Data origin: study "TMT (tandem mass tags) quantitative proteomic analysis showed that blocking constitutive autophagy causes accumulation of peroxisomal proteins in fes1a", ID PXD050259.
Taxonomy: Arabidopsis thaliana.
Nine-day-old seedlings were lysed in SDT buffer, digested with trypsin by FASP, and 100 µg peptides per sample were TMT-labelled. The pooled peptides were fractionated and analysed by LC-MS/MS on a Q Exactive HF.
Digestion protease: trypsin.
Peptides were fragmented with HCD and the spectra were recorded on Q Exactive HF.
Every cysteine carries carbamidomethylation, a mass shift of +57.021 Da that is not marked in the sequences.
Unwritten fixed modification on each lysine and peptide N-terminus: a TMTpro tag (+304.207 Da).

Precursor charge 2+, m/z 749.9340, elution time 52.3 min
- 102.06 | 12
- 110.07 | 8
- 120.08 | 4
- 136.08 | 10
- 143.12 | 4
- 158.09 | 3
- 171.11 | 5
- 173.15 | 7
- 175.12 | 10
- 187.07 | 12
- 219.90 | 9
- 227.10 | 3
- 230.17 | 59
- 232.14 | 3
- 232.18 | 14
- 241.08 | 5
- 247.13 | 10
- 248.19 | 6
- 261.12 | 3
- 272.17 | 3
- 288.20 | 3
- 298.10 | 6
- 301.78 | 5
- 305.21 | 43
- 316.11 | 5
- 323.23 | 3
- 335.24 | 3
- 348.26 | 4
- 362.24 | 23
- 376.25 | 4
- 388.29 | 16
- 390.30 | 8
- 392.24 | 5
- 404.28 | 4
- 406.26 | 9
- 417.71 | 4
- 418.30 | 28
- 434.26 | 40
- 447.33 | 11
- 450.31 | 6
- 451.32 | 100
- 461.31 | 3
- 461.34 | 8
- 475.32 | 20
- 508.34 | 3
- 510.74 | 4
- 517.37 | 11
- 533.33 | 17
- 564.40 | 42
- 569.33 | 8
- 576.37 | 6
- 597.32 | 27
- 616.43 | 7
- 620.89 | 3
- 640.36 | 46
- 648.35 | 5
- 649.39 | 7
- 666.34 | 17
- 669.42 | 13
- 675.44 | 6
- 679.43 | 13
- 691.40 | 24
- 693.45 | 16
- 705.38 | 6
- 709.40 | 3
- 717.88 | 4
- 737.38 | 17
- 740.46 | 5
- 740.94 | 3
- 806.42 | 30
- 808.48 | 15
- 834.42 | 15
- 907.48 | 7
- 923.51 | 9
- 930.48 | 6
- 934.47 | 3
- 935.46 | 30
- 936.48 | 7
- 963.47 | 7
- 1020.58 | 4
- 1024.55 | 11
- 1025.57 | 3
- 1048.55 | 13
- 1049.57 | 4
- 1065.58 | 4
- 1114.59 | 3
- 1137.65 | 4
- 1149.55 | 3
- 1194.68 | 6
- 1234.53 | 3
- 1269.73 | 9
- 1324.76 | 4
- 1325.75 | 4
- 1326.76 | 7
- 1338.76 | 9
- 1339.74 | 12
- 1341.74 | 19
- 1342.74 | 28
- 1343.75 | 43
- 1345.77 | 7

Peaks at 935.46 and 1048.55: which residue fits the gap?
Difference 113.09, in line with leucine or isoleucine (L/I) (residue mass 113.08).

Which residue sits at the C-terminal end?
It is lysine (K).

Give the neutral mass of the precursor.
The expression (m/z − 1.00728) × 2 evaluates to 1497.853 Da.

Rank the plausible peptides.
1. GITDDELK, 0.99

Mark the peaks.
102.06	imm(E)
305.21	whole tag
362.24	b1
447.33	a2
451.32	y1
475.32	b2
564.40	y2
569.33	y7++
576.37	b3
675.44	y3-H2O
691.40	b4
693.45	y3
740.94	parent-H2O++
806.42	b5
808.48	y4
923.51	y5
935.46	b6
1024.55	y6
1048.55	b7

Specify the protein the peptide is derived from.
AIG2-like protein C (AIG2LC, A2RVS4), residues 68 to 75; it is shared, with other genes numbering 2.

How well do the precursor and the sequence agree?
We calculate m/z 749.9341, so the error is -0.1 ppm.

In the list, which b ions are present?
b1, b2, b3, b4, b5, b6 and b7.

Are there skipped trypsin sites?
No missed sites.